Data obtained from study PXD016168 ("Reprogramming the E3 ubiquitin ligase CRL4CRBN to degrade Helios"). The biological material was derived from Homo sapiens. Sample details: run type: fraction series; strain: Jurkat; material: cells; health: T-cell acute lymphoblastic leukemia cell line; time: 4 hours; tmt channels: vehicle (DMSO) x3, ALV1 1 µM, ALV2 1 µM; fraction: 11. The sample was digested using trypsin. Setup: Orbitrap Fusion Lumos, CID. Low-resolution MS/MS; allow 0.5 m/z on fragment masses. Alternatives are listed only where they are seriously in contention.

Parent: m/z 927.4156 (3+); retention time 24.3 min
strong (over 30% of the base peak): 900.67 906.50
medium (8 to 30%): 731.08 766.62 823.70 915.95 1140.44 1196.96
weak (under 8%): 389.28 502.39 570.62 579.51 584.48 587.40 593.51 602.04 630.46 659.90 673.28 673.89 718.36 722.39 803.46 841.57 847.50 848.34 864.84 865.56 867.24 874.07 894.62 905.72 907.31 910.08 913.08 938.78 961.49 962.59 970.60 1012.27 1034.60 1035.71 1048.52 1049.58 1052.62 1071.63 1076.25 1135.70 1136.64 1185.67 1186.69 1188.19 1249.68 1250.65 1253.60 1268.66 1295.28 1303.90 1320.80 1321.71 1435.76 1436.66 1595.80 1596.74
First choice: (tmt)-EETEENSHC(cam)DANTEM(ox)QQILTR, probability 99%
PTMs: a TMT 6/10/11-plex tag on the N-terminus, carbamidomethylation on C9 and oxidation on M15
Species: Homo sapiens
Measured neutral mass: 2779.225 Da
Residues the ladder does not order: E1-E5, E14-Q16, L19-R21
Annotated peaks:
mz,ion
731.08,b10++
823.70,b12++
766.62,b11++
1196.96,b18++
1140.44,b17++
1048.52,b7
1135.70,y9
1185.67,b8
961.49,b6
1249.68,y10
1250.65,y10 isotope
1049.58,b7 isotope
874.07,b13++
1320.80,y11
1034.60,y8
389.28,y3
1321.71,y11 isotope
847.50,b5
1136.64,y9 isotope
1076.25,b16++
1595.80,y13
502.39,y4
962.59,b6 isotope
1435.76,y12
630.46,y5
1035.71,y8 isotope